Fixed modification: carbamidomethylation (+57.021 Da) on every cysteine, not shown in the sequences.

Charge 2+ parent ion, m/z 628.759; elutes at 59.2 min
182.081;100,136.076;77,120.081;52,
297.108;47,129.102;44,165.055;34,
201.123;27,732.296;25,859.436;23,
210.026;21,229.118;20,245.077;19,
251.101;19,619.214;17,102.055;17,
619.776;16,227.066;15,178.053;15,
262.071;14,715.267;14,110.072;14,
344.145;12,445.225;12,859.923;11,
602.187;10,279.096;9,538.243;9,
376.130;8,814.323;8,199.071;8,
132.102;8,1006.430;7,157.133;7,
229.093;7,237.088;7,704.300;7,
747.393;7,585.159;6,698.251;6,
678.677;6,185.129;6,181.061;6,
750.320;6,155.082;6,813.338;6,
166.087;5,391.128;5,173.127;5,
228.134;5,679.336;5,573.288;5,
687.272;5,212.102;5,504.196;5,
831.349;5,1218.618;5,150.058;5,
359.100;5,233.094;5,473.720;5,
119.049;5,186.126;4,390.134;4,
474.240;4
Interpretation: NNM[Oxidation]QDLVEDY
Confidence: secure
Modified residues: oxidation on M3
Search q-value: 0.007
Order not shown by the fragments: Q4-D5, V7-E8
What each peak is:
m/z 182.081: y1
m/z 297.108: y2
m/z 229.093: b2
m/z 376.130: b3
m/z 619.214: b5
m/z 732.296: b6
m/z 279.096: y2-H2O
m/z 359.100: b3-NH3
m/z 602.187: b5-NH3
m/z 715.267: b6-NH3
m/z 704.300: a6
m/z 344.145: internal-VED
m/z 391.128: internal-M[Oxidation]QD
m/z 102.055: immonium E
m/z 136.076: immonium Y

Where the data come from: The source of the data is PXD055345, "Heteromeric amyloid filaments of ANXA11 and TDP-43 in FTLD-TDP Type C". The sample originates from Homo sapiens. Sample conditions: material: prefrontal cortex, sarkosyl-insoluble filament extract; clinical group: FTLD-TDP type C; extract: sarkosyl-insoluble, chymotrypsin digest; fraction: 1. Proteolytic enzyme: chymotrypsin. MS2 spectra: HCD, acquired on Q Exactive Plus.